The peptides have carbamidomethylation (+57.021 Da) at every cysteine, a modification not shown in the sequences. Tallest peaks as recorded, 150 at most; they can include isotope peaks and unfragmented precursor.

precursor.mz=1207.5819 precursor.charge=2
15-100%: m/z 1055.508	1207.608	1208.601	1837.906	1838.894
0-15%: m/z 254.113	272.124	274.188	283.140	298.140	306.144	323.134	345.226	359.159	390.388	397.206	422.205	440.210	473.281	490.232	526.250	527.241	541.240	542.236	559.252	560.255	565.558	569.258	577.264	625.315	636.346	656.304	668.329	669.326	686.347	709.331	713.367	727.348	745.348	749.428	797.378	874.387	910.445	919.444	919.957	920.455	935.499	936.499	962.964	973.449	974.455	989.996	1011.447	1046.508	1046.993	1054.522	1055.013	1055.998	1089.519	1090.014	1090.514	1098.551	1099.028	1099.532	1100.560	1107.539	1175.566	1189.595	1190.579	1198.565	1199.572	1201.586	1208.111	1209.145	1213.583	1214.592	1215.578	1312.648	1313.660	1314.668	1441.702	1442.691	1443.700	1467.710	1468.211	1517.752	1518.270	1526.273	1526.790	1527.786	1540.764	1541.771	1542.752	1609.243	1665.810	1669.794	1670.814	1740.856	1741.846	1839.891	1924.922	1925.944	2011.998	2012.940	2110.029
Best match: FASPSSPAEVEVDYGELYQAVR
Confidence: high
Competing matches: none
Elemental formula: C108H160N26O37 | Monoisotopic mass: 2413.1438 Da | Mass error: +2.3 ppm | Bond coverage: 17 of 21 | From protein: histidine kinase (MXAN_3606, Q1D6C9) | Protein's organism: Myxococcus xanthus | Stretches of unproven order: F1-S3, G15-E16, V21-R22
Ions assigned:
254.113 → SPS-H2O internal
272.124 → SPS internal
274.188 → y2
298.140 → PAE internal
306.144 → b3
345.226 → y3
397.206 → PAEV internal
440.210 → PSSPA internal
473.281 → y4
490.232 → b5
526.250 → PAEVE internal
559.252 → b6-H2O
560.255 → b6-H2O 13C
569.258 → PSSPAE internal
577.264 → b6
625.315 → PAEVEV internal
636.346 → y5
656.304 → b7-H2O
727.348 → b8-H2O
745.348 → b8
749.428 → y6
874.387 → b9
910.445 → y16-H2O++
919.444 → y16++
935.499 → y8
936.499 → y8 13C
962.964 → y17++
973.449 → b10
974.455 → b10 13C
1046.508 → y19-NH3++
1055.013 → y19++
1055.508 → y19++ 13C
1089.519 → y20-H2O++
1090.014 → y20-H2O++ 13C
1090.514 → y20-H2O++ 13C2
1098.551 → y9
1198.565 → p-H2O++
1201.586 → b12
1213.583 → y10
1214.592 → y10 13C
1312.648 → y11
1313.660 → y11 13C
1314.668 → y11 13C2
1441.702 → y12
1540.764 → y13
1541.771 → y13 13C
1669.794 → y14
1740.856 → y15
1741.846 → y15 13C
1837.906 → y16
1838.894 → y16 13C
1839.891 → y16 13C2
1924.922 → y17
2011.998 → y18

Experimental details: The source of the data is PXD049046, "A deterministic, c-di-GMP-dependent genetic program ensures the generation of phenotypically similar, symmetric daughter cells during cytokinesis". The sample under study is from Myxococcus xanthus. Sample conditions: material: cells; treatment: biotin 100 µM and cephalexin 35 µg/ml; time: 4 h; medium: 1% CTT liquid medium; extract: streptavidin enrichment of biotinylated proteins, on-bead tryptic digest. The proteins underwent trypsin digestion. Note that the data were acquired on Orbitrap Exploris 480 with HCD fragmentation.